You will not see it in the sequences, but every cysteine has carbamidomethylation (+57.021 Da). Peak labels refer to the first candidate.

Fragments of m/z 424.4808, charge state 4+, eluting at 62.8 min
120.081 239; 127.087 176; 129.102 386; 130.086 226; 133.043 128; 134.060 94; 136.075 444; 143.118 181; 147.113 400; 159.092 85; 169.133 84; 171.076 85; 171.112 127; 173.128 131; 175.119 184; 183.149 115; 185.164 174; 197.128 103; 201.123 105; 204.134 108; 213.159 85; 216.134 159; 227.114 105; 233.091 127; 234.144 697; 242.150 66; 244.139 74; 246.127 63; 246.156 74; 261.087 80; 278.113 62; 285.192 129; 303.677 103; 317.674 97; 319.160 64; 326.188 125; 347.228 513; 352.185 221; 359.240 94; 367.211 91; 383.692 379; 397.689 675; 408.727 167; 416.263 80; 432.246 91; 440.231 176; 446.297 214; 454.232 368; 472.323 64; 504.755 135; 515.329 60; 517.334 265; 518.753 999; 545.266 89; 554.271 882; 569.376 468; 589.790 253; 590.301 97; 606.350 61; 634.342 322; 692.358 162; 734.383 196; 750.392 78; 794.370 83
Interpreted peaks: 129.102: y1-H2O | 130.086: y1-NH3 | 133.043: Imm-C(cam) | 143.118: internal AV-CO | 147.113: y1 | 169.133: internal PV-CO | 171.112: internal AV | 173.128: internal LS-CO | 185.164: internal VL-CO | 197.128: internal PV | 201.123: internal LS | 213.159: internal VL | 216.134: y2-H2O | 227.114: b2-NH3 | 234.144: y2 | 242.150: internal AAV | 244.139: b2 | 317.674: b6^2 | 347.228: y3 | 397.689: b7^2 | 446.297: y4 | 454.232: b8^2 | 517.334: y5 | 518.753: b9^2 | 545.266: b10-H2O^2 | 554.271: b10^2 | 589.790: b11^2 | 606.350: a6 | 634.342: b6 | 794.370: b7
Assignment: SRPVGHCLEAAAVLSK [0.99]
Modifications: only the fixed ones
Chemical formula: C72H123N23O22S
Calculated monoisotopic mass: 1693.8934 Da
Error: +0.4 ppm
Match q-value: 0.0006
Protein: Pyruvate dehydrogenase E1 component subunit beta, mitochondrial (Pdhb, Q9D051)
Residues: 243-258
Taxon: Mus musculus
Residues the ladder does not order: S1-R2, P3-H6

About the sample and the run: Derived from Mus musculus. Sample details: genotype: wild type. The enzyme used for digestion was trypsin. Spectra were acquired by HCD fragmentation; the instrument was Q Exactive Plus.